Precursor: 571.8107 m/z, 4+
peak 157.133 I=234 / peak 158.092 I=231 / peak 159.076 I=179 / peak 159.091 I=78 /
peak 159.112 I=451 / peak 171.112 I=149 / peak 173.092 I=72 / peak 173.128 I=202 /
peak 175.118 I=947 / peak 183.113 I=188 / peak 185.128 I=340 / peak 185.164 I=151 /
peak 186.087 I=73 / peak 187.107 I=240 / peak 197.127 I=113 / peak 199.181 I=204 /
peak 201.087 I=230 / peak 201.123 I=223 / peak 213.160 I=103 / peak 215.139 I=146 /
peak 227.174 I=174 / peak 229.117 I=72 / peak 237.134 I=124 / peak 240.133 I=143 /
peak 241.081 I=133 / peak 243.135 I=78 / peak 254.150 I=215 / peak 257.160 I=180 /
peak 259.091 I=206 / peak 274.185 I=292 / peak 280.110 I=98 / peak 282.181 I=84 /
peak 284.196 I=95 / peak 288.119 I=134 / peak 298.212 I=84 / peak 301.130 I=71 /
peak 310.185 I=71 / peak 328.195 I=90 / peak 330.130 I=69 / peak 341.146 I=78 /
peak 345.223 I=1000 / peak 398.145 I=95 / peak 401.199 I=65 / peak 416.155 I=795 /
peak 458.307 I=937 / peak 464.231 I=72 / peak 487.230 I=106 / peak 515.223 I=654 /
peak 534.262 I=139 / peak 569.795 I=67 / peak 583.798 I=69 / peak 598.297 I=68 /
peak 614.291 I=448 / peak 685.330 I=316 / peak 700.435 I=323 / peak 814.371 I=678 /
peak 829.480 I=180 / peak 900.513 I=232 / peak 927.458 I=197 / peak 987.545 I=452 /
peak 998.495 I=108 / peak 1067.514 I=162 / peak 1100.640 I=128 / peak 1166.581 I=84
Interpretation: DYHVVAEIASVLSAEELLAVR - 99%
PTMs: none
Share of listed intensity explained: 91%
Bonds covered: 15 of 20
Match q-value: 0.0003
What each peak is: [(175.12, "y1"), (274.19, "y2"), (345.22, "y3"), (458.31, "y4"), (700.44, "y6"), (829.48, "y7"), (900.51, "y8"), (987.55, "y9"), (416.16, "b3"), (515.22, "b4"), (614.29, "b5"), (685.33, "b6"), (814.37, "b7"), (927.46, "b8"), (464.23, "b8 2+"), (998.50, "b9"), (158.09, "y1-NH3"), (257.16, "y2-NH3"), (328.20, "y3-NH3"), (398.15, "b3-H2O"), (1067.51, "b10-H2O"), (534.26, "b10-H2O 2+"), (1166.58, "b11-H2O"), (583.80, "b11-H2O 2+"), (487.23, "a4"), (157.13, "internal-IA-CO"), (159.08, "internal-AS"), (159.11, "internal-SV-CO"), (171.11, "internal-VA"), (173.09, "internal-AE-CO"), (173.13, "internal-LS-CO"), (183.11, "internal-LS-H2O"), (185.13, "internal-IA"), (185.16, "internal-VL-CO"), (187.11, "internal-SV"), (199.18, "internal-LL-CO"), (201.09, "internal-AE"), (201.12, "internal-LS"), (213.16, "internal-VL"), (215.14, "internal-EI-CO"), (227.17, "internal-LL"), (237.13, "internal-HV"), (241.08, "internal-EE-H2O"), (243.14, "internal-EI"), (259.09, "internal-EE"), (284.20, "internal-LAV"), (288.12, "internal-SAE"), (298.21, "internal-LLA"), (301.13, "internal-YH"), (330.13, "internal-AEE"), (401.20, "internal-EIAS")]

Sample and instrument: Cleavage enzyme: trypsin. How were the ions fragmented? By HCD.